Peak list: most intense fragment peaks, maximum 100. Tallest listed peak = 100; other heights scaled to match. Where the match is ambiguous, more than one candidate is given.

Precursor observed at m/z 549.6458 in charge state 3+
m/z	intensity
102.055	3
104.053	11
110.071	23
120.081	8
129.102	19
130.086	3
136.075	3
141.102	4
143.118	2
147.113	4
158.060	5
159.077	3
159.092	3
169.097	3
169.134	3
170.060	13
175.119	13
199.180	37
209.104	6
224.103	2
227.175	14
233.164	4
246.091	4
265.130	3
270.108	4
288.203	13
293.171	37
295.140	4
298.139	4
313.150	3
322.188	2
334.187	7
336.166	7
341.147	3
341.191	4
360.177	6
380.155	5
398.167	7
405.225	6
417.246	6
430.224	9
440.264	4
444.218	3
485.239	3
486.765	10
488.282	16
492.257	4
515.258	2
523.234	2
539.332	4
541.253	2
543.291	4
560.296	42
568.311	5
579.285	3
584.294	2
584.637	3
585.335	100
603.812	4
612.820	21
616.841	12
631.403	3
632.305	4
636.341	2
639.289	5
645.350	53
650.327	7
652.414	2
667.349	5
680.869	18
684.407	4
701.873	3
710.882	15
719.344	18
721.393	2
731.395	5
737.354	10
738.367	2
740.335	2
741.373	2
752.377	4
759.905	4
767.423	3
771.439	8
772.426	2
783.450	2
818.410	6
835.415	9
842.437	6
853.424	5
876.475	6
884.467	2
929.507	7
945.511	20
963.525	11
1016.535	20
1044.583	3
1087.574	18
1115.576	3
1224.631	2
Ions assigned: 175.12 -> y(1) | 288.20 -> y(2) | 417.25 -> y(3) | 488.28 -> y(4) | 585.34 -> y(5) | 293.17 -> y(5) 2+ | 684.41 -> y(6) | 771.44 -> y(7) | 929.51 -> y(9) | 1016.54 -> y(10) | 1087.57 -> y(11) | 1224.63 -> y(12) | 612.82 -> y(12) 2+ | 710.88 -> y(14) 2+ | 767.42 -> y(15) 2+ | 227.18 -> b(2) | 963.53 -> b(10) | 568.31 -> y(5)-NH3 | 603.81 -> y(12)-H2O 2+ | 701.87 -> y(14)-H2O 2+ | 945.51 -> b(10)-H2O | 1044.58 -> b(11)-H2O | 199.18 -> a(2) | 141.10 -> internal PA-CO | 159.08 -> internal AS | 169.10 -> internal PA | 209.10 -> internal HA | 298.14 -> internal PAE | 334.19 -> internal PVH | 405.23 -> internal PVHA | 492.26 -> internal PVHAS | 579.29 -> internal PVHASS | 102.06 -> E immonium | 110.07 -> H immonium
Shortlist:
- LLPVHASSASVPAELR, probability 99%
Modifications: none
Elemental formula: C73H123N21O22
Calculated mass: 1645.9152 Da
Intensity explained: 51%
Bond coverage: 13 of 15
From protein: DEAD-box ATP-dependent RNA helicase RhpA (Amuc_0015, B2UL73)
Protein positions: 371-386
Taxon: Akkermansia muciniphila

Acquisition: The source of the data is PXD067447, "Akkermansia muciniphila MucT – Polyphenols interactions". The sample was sourced from Akkermansia muciniphila ATCC BAA-835. Experimental condition: strain: MucT (ATCC BAA-835); material: cells; medium: basal medium; treatment: vehicle control; time: 21 h. The proteins had been digested by trypsin. Fragment spectra were generated by HCD and measured on Orbitrap Exploris 480.